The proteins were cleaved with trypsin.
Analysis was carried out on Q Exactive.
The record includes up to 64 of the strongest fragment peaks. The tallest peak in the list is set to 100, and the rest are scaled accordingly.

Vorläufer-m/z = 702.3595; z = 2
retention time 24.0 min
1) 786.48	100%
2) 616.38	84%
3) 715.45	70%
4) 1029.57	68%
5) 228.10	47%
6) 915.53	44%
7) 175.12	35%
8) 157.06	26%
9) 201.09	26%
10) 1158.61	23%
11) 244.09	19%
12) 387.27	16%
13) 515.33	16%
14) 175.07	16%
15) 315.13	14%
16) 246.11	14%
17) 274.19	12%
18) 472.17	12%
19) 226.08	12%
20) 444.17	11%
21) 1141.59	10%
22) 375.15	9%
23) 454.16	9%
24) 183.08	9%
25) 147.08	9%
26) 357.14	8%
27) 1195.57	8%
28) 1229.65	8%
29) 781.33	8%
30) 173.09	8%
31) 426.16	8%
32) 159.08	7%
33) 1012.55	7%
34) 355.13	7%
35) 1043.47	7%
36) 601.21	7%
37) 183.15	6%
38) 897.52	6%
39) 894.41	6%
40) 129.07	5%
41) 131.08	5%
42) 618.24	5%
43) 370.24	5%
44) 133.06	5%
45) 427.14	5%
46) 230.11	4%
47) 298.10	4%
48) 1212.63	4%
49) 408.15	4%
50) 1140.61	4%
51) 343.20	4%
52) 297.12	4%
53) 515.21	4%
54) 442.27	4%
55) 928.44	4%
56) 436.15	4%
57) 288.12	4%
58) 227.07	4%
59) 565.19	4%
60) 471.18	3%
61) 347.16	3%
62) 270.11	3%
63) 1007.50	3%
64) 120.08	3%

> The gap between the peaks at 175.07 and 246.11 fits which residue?
For a gap of 71.04, the match is alanine (A), with residue mass 71.04.

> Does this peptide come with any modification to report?
Modifications to report: none.

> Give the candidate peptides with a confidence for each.
1. SSAENEAVTQLVR, 0.99

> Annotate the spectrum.
175.12 [y1], 274.19 [y2], 387.27 [y3], 515.33 [y4], 616.38 [y5], 715.45 [y6], 786.48 [y7], 915.53 [y8], 1029.57 [y9], 1158.61 [y10], 1229.65 [y11], 175.07 [b2], 246.11 [b3], 375.15 [b4], 618.24 [b6], 370.24 [y3-NH3], 897.52 [y8-H2O], 1012.55 [y9-NH3], 1140.61 [y10-H2O], 1141.59 [y10-NH3], 1212.63 [y11-NH3], 157.06 [b2-H2O], 228.10 [b3-H2O], 357.14 [b4-H2O], 471.18 [b5-H2O], 472.17 [b5-NH3], 601.21 [b6-NH3], 147.08 [a2], 347.16 [a4], 131.08 [int. SA-CO], 159.08 [int. SA], 173.09 [int. AE-CO], 183.08 [int. AE-H2O], 201.09 [int. AE], 226.08 [int. EN-H2O], 230.11 [int. TQ], 244.09 [int. EN], 270.11 [int. SAE-H2O], 288.12 [int. SAE], 297.12 [int. AEN-H2O], 315.13 [int. AEN], 343.20 [int. TQL], 442.27 [int. VTQL], 444.17 [int. AENE]